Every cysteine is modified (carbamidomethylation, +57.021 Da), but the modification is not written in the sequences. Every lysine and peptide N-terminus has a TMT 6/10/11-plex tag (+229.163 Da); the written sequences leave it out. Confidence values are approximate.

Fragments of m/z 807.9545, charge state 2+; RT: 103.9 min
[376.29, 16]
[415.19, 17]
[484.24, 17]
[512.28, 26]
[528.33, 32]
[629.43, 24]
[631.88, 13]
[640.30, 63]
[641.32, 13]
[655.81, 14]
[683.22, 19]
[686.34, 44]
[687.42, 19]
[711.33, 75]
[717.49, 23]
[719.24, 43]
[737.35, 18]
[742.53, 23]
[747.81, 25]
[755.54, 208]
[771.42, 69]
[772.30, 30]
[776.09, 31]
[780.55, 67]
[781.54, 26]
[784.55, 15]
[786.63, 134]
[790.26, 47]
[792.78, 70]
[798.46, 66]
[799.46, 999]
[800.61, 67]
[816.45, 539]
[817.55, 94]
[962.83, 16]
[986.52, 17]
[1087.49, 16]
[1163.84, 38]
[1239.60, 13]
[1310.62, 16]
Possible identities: {"NALTGLPPGLFQAS": 0.99}
Modifications: only the fixed ones; Chemical formula: C71[13C]4H120N17[15N]O21; Calculated mass: 1613.8980 Da; Mass error: -2.2 ppm; Intensity explained: 31%; Cleavages seen: 6 of 13; Protein: Leucine-rich alpha-2-glycoprotein (LRG1, P02750); Residues the ladder does not order: N1-L3, P8-L10, F11-S14
Ion assignments:
528.33 b3+
629.43 b4+
686.34 b5+
687.42 b5+ iso1
719.24 y7+
771.42 a6+
798.46 y8-H2O+
816.45 y8+
817.55 y8+ iso1
1163.84 b10+

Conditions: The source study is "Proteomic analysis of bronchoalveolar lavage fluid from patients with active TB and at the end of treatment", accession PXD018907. The sample is from Homo sapiens. Exploratory study of the host proteome in bronchoalveolar lavage fluid supernatant from tuberculosis patients, comparing active pretreatment TB cases with clinically cured patients at the end of standard 6-month therapy (one of whom later relapsed). All ten patient samples were multiplexed in a single TMT 10-plex set and fractionated into 10 fractions before LC-MS. Conditions of this sample: material: bronchoalveolar lavage fluid supernatant; mixed groups: active TB pretreatment and end of treatment in one TMT set; extract: albumin and IgG depleted, C18 StageTip fractionated peptides; fraction: fraction 7. The proteins underwent trypsin digestion. MS2 spectra: CID, acquired on Orbitrap Fusion Lumos. Fragment masses are of low resolution, good to about 0.5 m/z.